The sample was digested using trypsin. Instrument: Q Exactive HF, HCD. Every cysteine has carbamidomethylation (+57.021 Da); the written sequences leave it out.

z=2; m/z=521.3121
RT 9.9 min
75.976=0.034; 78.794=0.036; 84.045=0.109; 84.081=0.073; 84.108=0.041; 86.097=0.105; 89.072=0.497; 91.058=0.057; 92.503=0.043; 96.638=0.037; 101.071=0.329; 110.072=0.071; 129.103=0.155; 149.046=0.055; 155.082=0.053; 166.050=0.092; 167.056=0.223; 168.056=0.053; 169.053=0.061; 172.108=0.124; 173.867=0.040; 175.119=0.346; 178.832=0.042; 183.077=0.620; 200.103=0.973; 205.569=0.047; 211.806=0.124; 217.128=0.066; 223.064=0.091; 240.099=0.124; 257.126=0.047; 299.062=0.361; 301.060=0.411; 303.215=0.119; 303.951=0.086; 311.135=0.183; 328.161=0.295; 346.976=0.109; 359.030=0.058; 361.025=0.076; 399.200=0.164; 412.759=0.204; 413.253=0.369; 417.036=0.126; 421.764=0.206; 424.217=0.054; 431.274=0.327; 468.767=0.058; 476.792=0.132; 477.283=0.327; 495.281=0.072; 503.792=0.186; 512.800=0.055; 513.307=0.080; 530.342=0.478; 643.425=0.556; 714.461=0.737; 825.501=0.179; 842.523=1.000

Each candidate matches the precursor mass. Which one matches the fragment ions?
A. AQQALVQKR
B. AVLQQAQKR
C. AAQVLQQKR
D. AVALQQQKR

Result: A, AQQALVQKR. b and y ions matched: 11 for A, 3 for B, 3 for C and 3 for D.

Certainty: firm
Ion assignments: 175.12 = y1; 303.22 = y2; 431.27 = y3; 530.34 = y4; 643.43 = y5; 714.46 = y6; 842.52 = y7; 421.76 = y7(2+); 200.10 = b2; 328.16 = b3; 399.20 = b4; 825.50 = y7-NH3; 413.25 = y7-NH3(2+); 477.28 = y8-NH3(2+); 183.08 = b2-NH3; 311.14 = b3-NH3; 172.11 = a2; 512.80 = precursor-NH3(2+); 257.13 = int QQ; 84.05 = Imm-Q-NH3; 84.08 = Imm-K-NH3; 86.10 = Imm-L/I; 101.07 = Imm-Q